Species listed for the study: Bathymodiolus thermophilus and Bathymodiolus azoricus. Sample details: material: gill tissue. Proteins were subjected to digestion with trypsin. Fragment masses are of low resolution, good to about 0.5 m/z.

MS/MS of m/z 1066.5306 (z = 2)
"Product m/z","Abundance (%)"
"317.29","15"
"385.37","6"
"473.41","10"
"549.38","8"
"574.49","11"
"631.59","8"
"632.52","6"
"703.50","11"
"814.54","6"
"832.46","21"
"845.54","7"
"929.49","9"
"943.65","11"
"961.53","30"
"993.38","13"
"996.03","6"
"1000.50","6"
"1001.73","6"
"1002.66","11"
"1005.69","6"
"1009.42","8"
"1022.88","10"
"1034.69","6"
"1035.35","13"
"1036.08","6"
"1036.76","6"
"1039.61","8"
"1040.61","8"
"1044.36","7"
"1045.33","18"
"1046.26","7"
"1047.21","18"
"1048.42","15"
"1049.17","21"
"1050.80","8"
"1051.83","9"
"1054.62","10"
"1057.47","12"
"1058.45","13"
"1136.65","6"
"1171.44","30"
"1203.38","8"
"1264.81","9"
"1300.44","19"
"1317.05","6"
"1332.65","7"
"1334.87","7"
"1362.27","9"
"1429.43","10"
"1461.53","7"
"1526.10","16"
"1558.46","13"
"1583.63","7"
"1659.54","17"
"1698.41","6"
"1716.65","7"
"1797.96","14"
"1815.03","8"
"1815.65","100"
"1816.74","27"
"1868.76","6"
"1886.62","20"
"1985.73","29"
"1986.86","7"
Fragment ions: y3 +AVK at 317.29; y5 +GV at 473.41; y6 +T at 574.49; y7 +E at 703.50; y8 +E at 832.46; y9 +E at 961.53; y11 +EI at 1203.38; y12 +E at 1332.65; y13 +E at 1461.53; y15^2+ +DL at 845.54; y18^2+ +TLL at 1009.42; b8 at 929.49; b9 +E at 1058.45; b10 +I at 1171.44; b11 +E at 1300.44; b12 +E at 1429.43; b13 +E at 1558.46; b14 +T at 1659.54; b15 +G at 1716.65; b16 +V at 1815.65; b17 +A at 1886.62; b18 +V at 1985.73; b17-H2O at 1868.76; b16 isotope at 1816.74; b18 isotope at 1986.86
Plausible peptides:
  DTLLDLEEEIEEETGVAVK [99%]
Theoretical neutral mass: 2131.0420 Da | Bond coverage: 15 of 18